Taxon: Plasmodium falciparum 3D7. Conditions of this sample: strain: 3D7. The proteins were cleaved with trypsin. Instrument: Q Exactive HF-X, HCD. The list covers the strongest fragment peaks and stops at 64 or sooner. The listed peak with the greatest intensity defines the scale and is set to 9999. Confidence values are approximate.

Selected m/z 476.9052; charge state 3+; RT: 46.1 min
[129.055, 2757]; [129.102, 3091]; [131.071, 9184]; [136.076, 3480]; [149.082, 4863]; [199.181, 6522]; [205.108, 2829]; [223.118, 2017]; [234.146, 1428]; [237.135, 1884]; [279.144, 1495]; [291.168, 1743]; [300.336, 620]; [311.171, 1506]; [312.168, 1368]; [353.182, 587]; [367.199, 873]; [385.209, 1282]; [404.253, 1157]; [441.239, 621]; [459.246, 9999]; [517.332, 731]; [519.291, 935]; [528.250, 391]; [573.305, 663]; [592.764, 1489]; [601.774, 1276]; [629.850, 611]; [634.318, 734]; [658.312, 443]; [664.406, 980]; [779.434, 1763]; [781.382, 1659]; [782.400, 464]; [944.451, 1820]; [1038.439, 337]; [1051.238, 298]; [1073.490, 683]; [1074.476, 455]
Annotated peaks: 129.102 y1-H2O, 136.076 imm(Y), 199.181 a2, 234.146 y2, 519.291 y4, 528.250 y8-H2O^2, 592.764 y9-H2O^2, 601.774 y9^2, 634.318 y5, 658.312 y10^2, 781.382 y6, 944.451 y7, 1073.490 y8
Possible identities:
1. LIEEYFDRESK | 99%
PTMs: none | Molecular formula: C64H97N15O22 | Error: +0.4 ppm | Share of listed intensity explained: 32% | Bond coverage: 8 of 10 | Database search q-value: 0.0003 | Neutral mass: 1427.694 Da | Stretches of unproven order: R8-E9, S10-K11